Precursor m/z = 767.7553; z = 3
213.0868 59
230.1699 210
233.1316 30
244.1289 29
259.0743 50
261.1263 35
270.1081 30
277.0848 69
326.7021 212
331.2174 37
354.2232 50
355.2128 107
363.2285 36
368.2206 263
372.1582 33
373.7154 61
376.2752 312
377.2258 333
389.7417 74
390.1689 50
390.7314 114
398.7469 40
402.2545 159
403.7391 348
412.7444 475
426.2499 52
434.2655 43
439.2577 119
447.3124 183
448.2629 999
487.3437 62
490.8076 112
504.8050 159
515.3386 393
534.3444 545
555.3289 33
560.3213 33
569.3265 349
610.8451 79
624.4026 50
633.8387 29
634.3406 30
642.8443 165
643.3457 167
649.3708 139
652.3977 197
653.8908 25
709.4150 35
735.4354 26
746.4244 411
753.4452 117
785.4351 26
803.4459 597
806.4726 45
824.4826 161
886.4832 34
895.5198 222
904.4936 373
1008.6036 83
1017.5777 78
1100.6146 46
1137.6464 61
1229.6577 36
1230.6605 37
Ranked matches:
1. [+229.1629]-TAIHTAAIEM[+15.9949]LTGPDSAK[+229.1629]	99%
PTMs: a TMT 6/10/11-plex tag on the N-terminus, oxidation on M10 and a TMT 6/10/11-plex tag on K18; Calculated monoisotopic mass: 2300.2452 Da; Matched intensity: 92%; Backbone bonds with an ion: 17 of 17; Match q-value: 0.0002; Protein: Hydroxysteroid dehydrogenase-like protein 2 (Hsdl2, Q9VB10); Observed mass: 2300.244 Da; Order not shown by the fragments: none
Peak annotations: b7^2+ 448.2629 | y6 803.4459 | y3 534.3444 | b6^2+ 412.7444 | y5 746.4244 | b3 515.3386 | y7 904.4936 | b9^2+ 569.3265 | b6-H2O^2+ 403.7391 | b5^2+ 377.2258 | y1 376.2752 | b5-H2O^2+ 368.2206 | b7 895.5198 | b4^2+ 326.7021 | intact tag 230.1699 | b4 652.3977 | y2 447.3124 | b10^2+ iso1 643.3457 | b10^2+ 642.8443 | b6 824.4826 | b2 402.2545 | b8^2+ 504.8050 | y4 649.3708 | b7-H2O^2+ 439.2577 | b5 753.4452 | b8 1008.6036 | y8 1017.5777 | int. EM[+15.9949] 277.0848 | a3 487.3437 | y5^2+ 373.7154 | b9 1137.6464 | int. PD 213.0868 | int. IEM[+15.9949] 390.1689 | a4 624.4026 | int. EM[+15.9949]-H2O 259.0743 | y9-CH4SO 1100.6146 | b6-H2O 806.4726 | y10-CH4SO iso1 1230.6605 | b1 331.2174 | y10-CH4SO 1229.6577 | int. M[+15.9949]L 261.1263 | y7-H2O 886.4832 | b9-H2O^2+ 560.3213 | int. IEM[+15.9949]-H2O 372.1582 | int. GPD 270.1081 | b10-H2O^2+ iso1 634.3406 | int. M[+15.9949]L-CO 233.1316 | b10-H2O^2+ 633.8387 | int. TAA 244.1289 | b5-H2O 735.4354 | y6-H2O 785.4351

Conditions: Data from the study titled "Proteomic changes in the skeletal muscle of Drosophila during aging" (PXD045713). The sample was prepared from Drosophila melanogaster. Sample details: run type: fraction series; strain: w1118; material: thorax (skeletal muscle), male; mixed conditions: age 1 week and 8 weeks; fraction: 2. Protease for the digest: trypsin. Recorded with HCD fragmentation (instrument: Orbitrap Fusion).